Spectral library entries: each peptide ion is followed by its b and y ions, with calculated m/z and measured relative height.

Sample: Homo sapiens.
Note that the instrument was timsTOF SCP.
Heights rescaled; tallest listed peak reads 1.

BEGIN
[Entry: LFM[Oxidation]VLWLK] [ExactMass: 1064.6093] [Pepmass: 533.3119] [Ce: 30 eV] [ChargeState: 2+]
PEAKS
952.532:1.00 [y7]
559.360:0.82 [y4]
446.276:0.53 [y3]
805.464:0.46 [y6]
658.429:0.42 [y5]
408.195:0.33 [b3]
261.160:0.20 [b2]
END

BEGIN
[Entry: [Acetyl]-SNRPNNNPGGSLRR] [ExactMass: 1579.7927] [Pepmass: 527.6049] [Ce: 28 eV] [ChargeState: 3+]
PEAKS
371.720:1.00 [y7²⁺]
703.848:0.80 [b13²⁺]
400.194:0.76 [b3]
363.170:0.71 [b6²⁺]
420.191:0.66 [b7²⁺]
588.358:0.65 [y5]
839.375:0.60 [b7]
591.310:0.51 [y11²⁺]
625.797:0.48 [b12²⁺]
645.379:0.44 [y6]
725.333:0.44 [b6]
611.290:0.43 [b5]
323.193:0.41 [y6²⁺]
742.432:0.26 [y7]
294.682:0.11 [y5²⁺]
END

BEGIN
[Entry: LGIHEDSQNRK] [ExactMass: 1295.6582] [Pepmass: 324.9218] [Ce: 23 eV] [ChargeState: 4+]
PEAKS
507.242:1.00 [y8²⁺]
545.315:0.91 [y4]
876.417:0.59 [y7]
417.257:0.45 [y3]
747.374:0.34 [y6]
632.347:0.08 [y5]
END

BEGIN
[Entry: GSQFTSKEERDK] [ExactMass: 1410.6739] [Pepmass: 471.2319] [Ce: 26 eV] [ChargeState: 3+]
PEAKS
496.754:1.00 [y8²⁺]
570.288:1.00 [y9²⁺]
547.283:0.98 [y4]
273.119:0.88 [b3]
418.241:0.82 [y3]
804.421:0.80 [y6]
634.318:0.69 [y10²⁺]
676.326:0.43 [y5]
992.501:0.25 [y8]
891.453:0.22 [y7]
END

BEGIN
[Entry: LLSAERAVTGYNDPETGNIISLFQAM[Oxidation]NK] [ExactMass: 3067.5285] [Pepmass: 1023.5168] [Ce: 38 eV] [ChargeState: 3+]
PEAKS
808.899:1.00 [b15²⁺]
676.356:0.96 [y12²⁺]
638.338:0.67 [b12²⁺]
408.191:0.65 [y3]
754.355:0.65 [y6]
514.287:0.59 [b5]
534.281:0.59 [y9²⁺]
1231.632:0.58 [b23²⁺]
670.388:0.56 [b6]
590.823:0.55 [y10²⁺]
839.927:0.54 [y15²⁺]
954.462:0.51 [y17²⁺]
1390.696:0.50 [b13]
607.287:0.48 [y5]
1064.504:0.47 [y19²⁺]
954.471:0.44 [y8]
1115.028:0.44 [y20²⁺]
941.541:0.39 [b9]
1001.497:0.34 [b19²⁺]
1351.704:0.34 [y12]
1067.555:0.29 [y9]
1295.661:0.27 [b24²⁺]
840.494:0.25 [b8]
867.439:0.24 [y7]
479.228:0.20 [y4]
944.955:0.06 [b18²⁺]
1101.556:0.06 [b21²⁺]
END

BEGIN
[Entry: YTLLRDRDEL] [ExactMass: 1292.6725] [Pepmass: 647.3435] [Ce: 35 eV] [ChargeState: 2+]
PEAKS
647.299:1.00 [y5]
378.202:0.81 [b3]
532.273:0.75 [y4]
647.388:0.55 [b5]
265.118:0.53 [b2]
918.516:0.52 [b7]
762.414:0.47 [b6]
491.286:0.46 [b4]
1033.542:0.43 [b8]
1130.616:0.40 [y9]
END

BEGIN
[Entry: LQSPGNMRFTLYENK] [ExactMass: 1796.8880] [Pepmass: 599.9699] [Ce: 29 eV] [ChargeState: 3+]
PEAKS
778.880:1.00 [y13²⁺]
686.838:0.73 [y11²⁺]
390.198:0.66 [y3]
735.364:0.62 [y12²⁺]
242.150:0.56 [b2]
329.182:0.49 [b3]
842.909:0.46 [y14²⁺]
666.346:0.35 [y5]
483.256:0.32 [b5]
553.262:0.05 [y4]
END

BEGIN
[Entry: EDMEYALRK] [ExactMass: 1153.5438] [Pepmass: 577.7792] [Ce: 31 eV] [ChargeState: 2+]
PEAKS
650.398:1.00 [y5]
487.335:0.86 [y4]
416.298:0.85 [y3]
668.223:0.73 [b5]
779.441:0.65 [y6]
245.077:0.63 [b2]
910.482:0.62 [y7]
376.117:0.53 [b3]
303.214:0.50 [y2]
END

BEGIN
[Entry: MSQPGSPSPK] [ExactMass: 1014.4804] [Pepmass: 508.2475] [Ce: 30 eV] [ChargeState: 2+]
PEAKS
331.198:1.00 [y3]
669.357:0.89 [y7]
347.138:0.85 [b3]
428.250:0.69 [y4]
884.447:0.66 [y9]
572.304:0.62 [y6]
515.282:0.53 [y5]
797.415:0.10 [y8]
END

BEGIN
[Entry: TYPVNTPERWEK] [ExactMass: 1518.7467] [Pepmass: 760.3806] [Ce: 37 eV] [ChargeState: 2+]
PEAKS
844.431:1.00 [y6]
362.171:0.67 [b3]
462.235:0.55 [y3]
461.239:0.54 [b4]
747.378:0.54 [y5]
945.479:0.49 [y7]
1059.522:0.48 [y8]
1255.643:0.48 [y10]
618.336:0.43 [y4]
902.425:0.42 [b8]
265.118:0.38 [b2]
676.330:0.32 [b6]
276.155:0.31 [y2]
773.383:0.27 [b7]
1158.590:0.17 [y9]
END